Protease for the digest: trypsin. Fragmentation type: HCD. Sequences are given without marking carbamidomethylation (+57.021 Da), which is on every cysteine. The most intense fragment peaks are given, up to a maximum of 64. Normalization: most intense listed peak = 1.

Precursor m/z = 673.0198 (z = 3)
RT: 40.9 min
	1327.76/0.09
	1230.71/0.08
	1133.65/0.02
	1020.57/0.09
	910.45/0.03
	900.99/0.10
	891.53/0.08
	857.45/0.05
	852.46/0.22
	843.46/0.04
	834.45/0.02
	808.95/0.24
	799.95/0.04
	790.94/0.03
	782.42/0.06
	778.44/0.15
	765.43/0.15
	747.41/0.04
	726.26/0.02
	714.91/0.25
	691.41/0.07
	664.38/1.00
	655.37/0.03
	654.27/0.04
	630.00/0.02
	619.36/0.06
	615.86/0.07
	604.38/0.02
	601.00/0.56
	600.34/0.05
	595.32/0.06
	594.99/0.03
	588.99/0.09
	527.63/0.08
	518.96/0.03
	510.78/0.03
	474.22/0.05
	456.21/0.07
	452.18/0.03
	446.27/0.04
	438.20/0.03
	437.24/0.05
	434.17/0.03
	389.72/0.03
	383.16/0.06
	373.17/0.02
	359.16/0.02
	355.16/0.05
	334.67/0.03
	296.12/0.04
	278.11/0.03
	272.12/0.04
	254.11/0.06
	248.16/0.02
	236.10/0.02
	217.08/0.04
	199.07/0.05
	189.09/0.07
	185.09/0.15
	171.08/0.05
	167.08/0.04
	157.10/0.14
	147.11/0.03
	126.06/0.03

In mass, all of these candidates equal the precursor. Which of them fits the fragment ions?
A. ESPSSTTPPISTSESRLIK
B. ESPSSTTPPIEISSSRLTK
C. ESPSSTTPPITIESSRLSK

Which one? B, ESPSSTTPPIEISSSRLTK. b and y ions matched to peaks: 14 for A, 21 for B and 14 for C.

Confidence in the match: near certain
Marked peaks: 147.11 -> y1; 157.10 -> internal SP-CO; 167.08 -> internal SP-H2O; 185.09 -> internal SP; 189.09 -> a2; 199.07 -> b2-H2O; 217.08 -> b2; 248.16 -> y2; 254.11 -> internal SPS-H2O; 272.12 -> internal SPS; 296.12 -> b3-H2O; 359.16 -> internal SPSS; 373.17 -> internal PSST; 383.16 -> b4-H2O; 389.72 -> y7^2+; 437.24 -> internal PPIE; 446.27 -> y8^2+; 474.22 -> internal PSSTT; 510.78 -> y9^2+; 601.00 -> y17^3+; 604.38 -> y5; 615.86 -> y11^2+; 630.00 -> y18^3+; 655.37 -> y12-H2O^2+; 664.38 -> y12^2+; 691.41 -> y6; 714.91 -> y13^2+; 765.43 -> y14^2+; 778.44 -> y7; 799.95 -> y15-H2O^2+; 808.95 -> y15^2+; 843.46 -> y16-H2O^2+; 852.46 -> y16^2+; 891.53 -> y8; 900.99 -> y17^2+; 1020.57 -> y9; 1133.65 -> y10; 1230.71 -> y11; 1327.76 -> y12